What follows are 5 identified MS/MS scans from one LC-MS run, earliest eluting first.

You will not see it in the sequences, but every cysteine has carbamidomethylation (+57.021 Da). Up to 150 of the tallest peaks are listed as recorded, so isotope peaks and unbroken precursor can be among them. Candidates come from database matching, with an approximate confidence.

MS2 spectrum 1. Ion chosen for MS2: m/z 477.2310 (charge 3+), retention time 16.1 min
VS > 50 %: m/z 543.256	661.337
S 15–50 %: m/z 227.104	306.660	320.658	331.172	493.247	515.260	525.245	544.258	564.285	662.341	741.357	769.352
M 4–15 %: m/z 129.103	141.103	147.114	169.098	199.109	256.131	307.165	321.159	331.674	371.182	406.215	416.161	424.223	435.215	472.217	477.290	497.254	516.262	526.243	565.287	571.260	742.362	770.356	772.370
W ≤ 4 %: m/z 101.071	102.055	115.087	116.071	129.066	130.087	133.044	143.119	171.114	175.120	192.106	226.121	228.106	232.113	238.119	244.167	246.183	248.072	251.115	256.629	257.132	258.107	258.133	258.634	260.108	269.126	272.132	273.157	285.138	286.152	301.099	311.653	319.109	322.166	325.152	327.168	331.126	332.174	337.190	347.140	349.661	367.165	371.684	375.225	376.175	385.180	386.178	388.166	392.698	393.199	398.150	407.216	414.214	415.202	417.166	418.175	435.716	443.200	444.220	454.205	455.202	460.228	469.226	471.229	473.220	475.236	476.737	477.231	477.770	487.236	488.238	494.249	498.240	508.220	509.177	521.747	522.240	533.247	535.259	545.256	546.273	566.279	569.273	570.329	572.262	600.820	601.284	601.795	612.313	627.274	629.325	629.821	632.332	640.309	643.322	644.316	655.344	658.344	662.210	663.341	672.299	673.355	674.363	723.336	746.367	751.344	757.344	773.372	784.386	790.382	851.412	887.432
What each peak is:
* 147.114 = y1 +K
* 246.183 = y2 +V
* 406.215 = y3 +C
* 493.247 = y4 +S
* 564.285 = y5 +A
* 661.337 = y6 +P
* 331.172 = y6(2+)
* 790.382 = y7 +E
* 887.432 = y8 +P
* 444.220 = y8(2+)
* 286.152 = b2 +ER
* 472.217 = b4 +EG
* 543.256 = b5 +A
* 272.132 = b5(2+)
* 640.309 = b6 +P
* 320.658 = b6(2+)
* 769.352 = b7 +E
* 385.180 = b7(2+)
* 469.226 = b9(2+) +PA
* 129.103 = y1-18
* 130.087 = y1-17
* 475.236 = y4-18
* 238.119 = y4-18(2+)
* 546.273 = y5-18
* 643.322 = y6-18
* 644.316 = y6-17
* 772.370 = y7-18
* 435.215 = y8-18(2+)
* 269.126 = b2-17
* 454.205 = b4-18
* 525.245 = b5-18
* 311.653 = b6-18(2+)
* 751.344 = b7-18
* 376.175 = b7-18(2+)
* 102.055 = a1
* 515.260 = a5
* 612.313 = a6
* 741.357 = a7
* 471.229 = precursor-18(3+)
* 477.231 = precursor(3+)
* 101.071 = int GA-28
* 129.066 = int GA
* 141.103 = int AP-28
* 169.098 = int AP
* 199.109 = int PE-28
* 226.121 = int GAP
* 227.104 = int PE
* 232.113 = int CV-28
* 248.072 = int SC
* 256.131 = int PAS
* 258.107 = int EGA
* 260.108 = int CV
* 301.099 = int ASC-18
* 319.109 = int ASC
* 347.140 = int SCV
* 414.214 = int REGA
* 416.161 = int PASC
* 418.175 = int ASCV
* 133.044 = immonium C(cam)
* 228.106 = int PE 13C
* 257.132 = int PAS 13C
* 321.159 = b6(2+) 13C
* 331.674 = y6(2+) 13C
* 332.174 = y6(2+) 13C2
* 407.216 = y3 13C
* 417.166 = int PASC 13C
* 435.716 = y8-18(2+) 13C
* 455.202 = b4-18 13C
* 473.220 = b4 13C
* 494.249 = y4 13C
* 516.262 = a5 13C
* 526.243 = b5-18 13C
* 544.258 = b5 13C
* 545.256 = b5 13C2
* 565.287 = y5 13C
* 662.341 = y6 13C
* 663.341 = y6 13C2
* 742.362 = a7 13C
* 770.356 = b7 13C
* 773.372 = y7-18 13C
Interpretation: EREGAPEPASCVK, probability 0.99
Mods: only the fixed ones
Precursor mass error: +3.1 ppm
Bond coverage: 10 of 12
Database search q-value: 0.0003
Measured neutral mass: 1428.671 Da
Likely also present: RGGDGQINEQVEK, charge 3, m/z 477.24; its peaks: y3 375.225, b4 386.178, b5 443.200, b6 571.260, y5 632.332, y6 746.367

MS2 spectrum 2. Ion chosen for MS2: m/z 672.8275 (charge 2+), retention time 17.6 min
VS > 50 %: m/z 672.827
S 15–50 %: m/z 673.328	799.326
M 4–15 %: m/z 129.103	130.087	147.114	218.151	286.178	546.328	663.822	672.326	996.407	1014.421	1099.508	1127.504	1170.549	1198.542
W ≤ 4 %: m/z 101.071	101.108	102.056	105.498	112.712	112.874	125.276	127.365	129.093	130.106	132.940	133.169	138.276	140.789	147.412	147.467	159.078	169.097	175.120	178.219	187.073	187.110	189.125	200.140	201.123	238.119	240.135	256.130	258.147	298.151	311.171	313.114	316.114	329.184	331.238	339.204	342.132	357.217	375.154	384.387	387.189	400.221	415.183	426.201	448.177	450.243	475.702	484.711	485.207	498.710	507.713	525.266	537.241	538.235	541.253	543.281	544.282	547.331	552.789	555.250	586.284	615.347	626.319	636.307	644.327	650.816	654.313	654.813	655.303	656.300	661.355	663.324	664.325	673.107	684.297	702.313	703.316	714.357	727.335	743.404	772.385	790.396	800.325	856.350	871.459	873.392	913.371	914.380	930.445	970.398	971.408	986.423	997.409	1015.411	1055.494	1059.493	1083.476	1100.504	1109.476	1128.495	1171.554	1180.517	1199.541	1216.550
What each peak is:
* 147.114 = y1 +K
* 218.151 = y2 +A
* 331.238 = y3 +L
* 546.328 = y6 +GGT
* 661.355 = y7 +D
* 790.396 = y8 +E
* 552.789 = y11(2+) +TGR
* 342.132 = b3 +(pyro)-QET
* 555.250 = b5 +GR
* 684.297 = b6 +E
* 799.326 = b7 +D
* 856.350 = b8 +G
* 913.371 = b9 +G
* 1014.421 = b10 +T
* 507.713 = b10(2+)
* 1127.504 = b11 +L
* 1198.542 = b12 +A
* 129.103 = y1-18
* 130.087 = y1-17
* 200.140 = y2-18
* 201.123 = y2-17
* 644.327 = y7-17
* 772.385 = y8-18
* 387.189 = y8-17(2+)
* 544.282 = y11-17(2+)
* 537.241 = b5-18
* 996.407 = b10-18
* 498.710 = b10-18(2+)
* 656.300 = a6
* 986.423 = a10
* 1099.508 = a11
* 1170.549 = a12
* 663.822 = precursor-18(2+)
* 672.827 = precursor(2+)
* 159.078 = int TG
* 286.178 = int TLA
* 329.184 = int GGTL
* 101.071 = immonium Q
* 101.108 = immonium K
* 102.056 = immonium E
* 130.106 = y1-18 13C
* 547.331 = y6 13C
* 664.325 = precursor-18(2+) 13C
* 673.328 = precursor(2+) 13C
* 800.325 = b7 13C
* 914.380 = b9 13C
* 997.409 = b10-18 13C
* 1015.411 = b10 13C
* 1100.504 = a11 13C
* 1128.495 = b11 13C
* 1171.554 = a12 13C
* 1199.541 = b12 13C
Interpretation: (pyro)-QETGREDGGTLAK, probability 0.99
Mods: cyclisation to pyroglutamate on the N-terminus
Precursor mass error: +6.5 ppm
Bond coverage: 10 of 12
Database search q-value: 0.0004
Measured neutral mass: 1343.640 Da

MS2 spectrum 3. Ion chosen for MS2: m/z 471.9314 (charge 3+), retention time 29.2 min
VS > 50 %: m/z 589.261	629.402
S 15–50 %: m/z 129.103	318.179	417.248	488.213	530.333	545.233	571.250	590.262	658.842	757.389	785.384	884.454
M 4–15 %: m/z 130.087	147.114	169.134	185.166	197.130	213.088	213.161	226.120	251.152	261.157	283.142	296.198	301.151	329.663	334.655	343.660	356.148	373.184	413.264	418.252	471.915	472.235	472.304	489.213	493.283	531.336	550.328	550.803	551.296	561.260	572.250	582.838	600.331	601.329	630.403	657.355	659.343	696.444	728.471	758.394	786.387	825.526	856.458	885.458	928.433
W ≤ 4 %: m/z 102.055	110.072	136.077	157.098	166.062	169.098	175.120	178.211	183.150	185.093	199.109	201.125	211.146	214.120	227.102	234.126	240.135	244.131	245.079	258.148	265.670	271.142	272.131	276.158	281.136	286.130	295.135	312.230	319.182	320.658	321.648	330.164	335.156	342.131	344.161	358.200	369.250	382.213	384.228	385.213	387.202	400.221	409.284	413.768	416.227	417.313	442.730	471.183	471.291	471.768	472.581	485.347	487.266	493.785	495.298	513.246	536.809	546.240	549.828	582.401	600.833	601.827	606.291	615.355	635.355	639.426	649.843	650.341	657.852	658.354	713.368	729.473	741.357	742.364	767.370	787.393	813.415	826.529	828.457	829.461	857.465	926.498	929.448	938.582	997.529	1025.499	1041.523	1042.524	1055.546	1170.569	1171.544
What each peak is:
* 147.114 = y1 +K
* 261.157 = y2 +N
* 318.179 = y3 +G
* 417.248 = y4 +V
* 530.333 = y5 +L
* 265.670 = y5(2+)
* 629.402 = y6 +V
* 728.471 = y7 +V
* 825.526 = y8 +P
* 413.264 = y8(2+)
* 373.184 = b3 +RTD
* 488.213 = b4 +D
* 589.261 = b5 +T
* 295.135 = b5(2+)
* 343.660 = b6(2+) +P
* 785.384 = b7 +V
* 884.454 = b8 +V
* 442.730 = b8(2+)
* 997.529 = b9 +L
* 129.103 = y1-18
* 130.087 = y1-17
* 244.131 = y2-17
* 301.151 = y3-17
* 400.221 = y4-17
* 571.250 = b5-18
* 286.130 = b5-18(2+)
* 334.655 = b6-18(2+)
* 767.370 = b7-18
* 561.260 = a5
* 757.389 = a7
* 856.458 = a8
* 157.098 = int VG
* 169.134 = int PV-28
* 185.166 = int VL-28
* 197.130 = int PV
* 199.109 = int TP
* 213.161 = int VL
* 271.142 = int VGN
* 296.198 = int PVV
* 312.230 = int VVL
* 369.250 = int VLVG
* 384.228 = int LVGN
* 409.284 = int PVVL
* 319.182 = y3 13C
* 335.156 = b6-18(2+) 13C
* 344.161 = b6(2+) 13C
* 413.768 = y8(2+) 13C
* 418.252 = y4 13C
* 489.213 = b4 13C
* 531.336 = y5 13C
* 572.250 = b5-18 13C
* 590.262 = b5 13C
* 630.403 = y6 13C
* 729.473 = y7 13C
* 758.394 = a7 13C
* 786.387 = b7 13C
* 787.393 = b7 13C2
* 826.529 = y8 13C
* 857.465 = a8 13C
* 885.458 = b8 13C
Interpretation: RTDDTPVVLVGNK, probability 0.99
Mods: none
Precursor mass error: +7.1 ppm
Bond coverage: 10 of 12
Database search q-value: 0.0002
Measured neutral mass: 1412.772 Da

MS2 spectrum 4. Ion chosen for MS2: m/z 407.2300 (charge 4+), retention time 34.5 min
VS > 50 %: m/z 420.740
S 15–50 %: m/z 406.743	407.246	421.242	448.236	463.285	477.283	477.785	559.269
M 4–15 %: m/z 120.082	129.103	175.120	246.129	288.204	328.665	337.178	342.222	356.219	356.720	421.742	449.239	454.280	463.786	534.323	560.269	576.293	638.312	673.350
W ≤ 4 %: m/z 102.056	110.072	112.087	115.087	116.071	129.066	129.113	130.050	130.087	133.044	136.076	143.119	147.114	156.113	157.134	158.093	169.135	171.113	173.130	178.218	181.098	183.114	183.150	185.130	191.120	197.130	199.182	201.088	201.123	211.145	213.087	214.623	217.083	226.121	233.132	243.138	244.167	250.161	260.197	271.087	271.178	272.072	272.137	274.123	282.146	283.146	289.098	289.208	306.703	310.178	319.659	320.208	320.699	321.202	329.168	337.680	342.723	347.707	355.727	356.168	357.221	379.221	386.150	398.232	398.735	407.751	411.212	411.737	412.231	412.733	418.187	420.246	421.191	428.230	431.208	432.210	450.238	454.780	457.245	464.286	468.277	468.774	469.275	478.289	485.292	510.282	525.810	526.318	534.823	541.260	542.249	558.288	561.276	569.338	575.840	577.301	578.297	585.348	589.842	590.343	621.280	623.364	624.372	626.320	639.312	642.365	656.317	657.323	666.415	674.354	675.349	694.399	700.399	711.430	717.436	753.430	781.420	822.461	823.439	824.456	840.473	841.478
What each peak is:
* 175.120 = y1 +R
* 288.204 = y2 +L
* 448.236 = y3 +C
* 576.293 = y4 +Q
* 673.350 = y5 +P
* 337.178 = y5(2+)
* 272.137 = b2 +RD
* 214.623 = b3(2+) +R
* 320.699 = b5(2+) +VL
* 711.430 = b6 +A
* 356.219 = b6(2+)
* 840.473 = b7 +E
* 420.740 = b7(2+)
* 477.283 = b8(2+) +L
* 525.810 = b9(2+) +P
* 589.842 = b10(2+) +Q
* 158.093 = y1-17
* 271.178 = y2-17
* 431.208 = y3-17
* 558.288 = y4-18
* 559.269 = y4-17
* 656.317 = y5-17
* 328.665 = y5-17(2+)
* 411.212 = b3-17
* 510.282 = b4-17
* 623.364 = b5-17
* 694.399 = b6-17
* 347.707 = b6-17(2+)
* 822.461 = b7-18
* 823.439 = b7-17
* 411.737 = b7-18(2+)
* 412.231 = b7-17(2+)
* 468.277 = b8-18(2+)
* 129.113 = a1
* 157.134 = int LA-28
* 183.150 = int LP-28
* 185.130 = int LA
* 201.088 = int AE
* 211.145 = int LP
* 226.121 = int PQ
* 243.138 = int EL
* 246.129 = int CL-28
* 274.123 = int CL
* 289.098 = int QC
* 386.150 = int PQC
* 102.056 = immonium E
* 112.087 = immonium R-17
* 133.044 = immonium C(cam)
* 289.208 = y2 13C
* 321.202 = b5(2+) 13C
* 329.168 = y5-17(2+) 13C
* 337.680 = y5(2+) 13C
* 356.720 = b6(2+) 13C
* 357.221 = b6(2+) 13C2
* 412.733 = b7-17(2+) 13C
* 421.242 = b7(2+) 13C
* 421.742 = b7(2+) 13C2
* 432.210 = y3-17 13C
* 449.239 = y3 13C
* 450.238 = y3 13C2
* 468.774 = b8-18(2+) 13C
* 469.275 = b8-18(2+) 13C2
* 477.785 = b8(2+) 13C
* 478.289 = b8(2+) 13C2
* 526.318 = b9(2+) 13C
* 560.269 = y4-17 13C
* 561.276 = y4-17 13C2
* 577.301 = y4 13C
* 578.297 = y4 13C2
* 590.343 = b10(2+) 13C
* 624.372 = b5-17 13C
* 657.323 = y5-17 13C
* 674.354 = y5 13C
* 675.349 = y5 13C2
* 824.456 = b7-17 13C
* 841.478 = b7 13C
Interpretation: RDRVLAELPQCLR, probability 0.99
Mods: only the fixed ones
Precursor mass error: +4.8 ppm
Bond coverage: 10 of 12
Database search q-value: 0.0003
Measured neutral mass: 1624.891 Da

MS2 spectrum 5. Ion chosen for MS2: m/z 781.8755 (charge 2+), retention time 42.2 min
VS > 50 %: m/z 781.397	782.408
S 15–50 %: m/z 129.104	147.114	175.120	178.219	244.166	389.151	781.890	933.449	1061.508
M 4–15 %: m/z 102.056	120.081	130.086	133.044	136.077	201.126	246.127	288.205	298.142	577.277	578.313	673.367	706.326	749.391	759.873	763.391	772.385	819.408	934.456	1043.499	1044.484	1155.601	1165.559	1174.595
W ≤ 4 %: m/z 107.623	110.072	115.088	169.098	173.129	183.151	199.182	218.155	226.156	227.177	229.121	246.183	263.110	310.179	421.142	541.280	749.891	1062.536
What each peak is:
* 175.120 = y1 +R
* 288.205 = y2 +I
* 577.277 = y4 +CE
* 706.326 = y5 +E
* 819.408 = y6 +L
* 933.449 = y7 +N
* 1061.508 = y8 +Q
* 1174.595 = y9 +I
* 229.121 = b2 +LD
* 389.151 = b3 +C
* 1043.499 = y8-18
* 1044.484 = y8-17
* 201.126 = a2
* 102.056 = immonium E
* 133.044 = immonium C(cam)
* 934.456 = y7 13C
Interpretation: LDCIQNLECEIR, probability 0.99
Mods: only the fixed ones
Precursor mass error: +8.7 ppm
Bond coverage: 9 of 11
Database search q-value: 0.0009
Measured neutral mass: 1561.736 Da

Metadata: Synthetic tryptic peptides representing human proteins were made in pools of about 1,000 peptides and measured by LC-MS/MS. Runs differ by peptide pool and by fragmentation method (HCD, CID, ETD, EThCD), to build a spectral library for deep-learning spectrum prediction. The sample: run type: standard; material: synthetic tryptic peptide pool. MS/MS on Orbitrap Fusion ETD, fragmentation by HCD. The peptides are synthetic standards.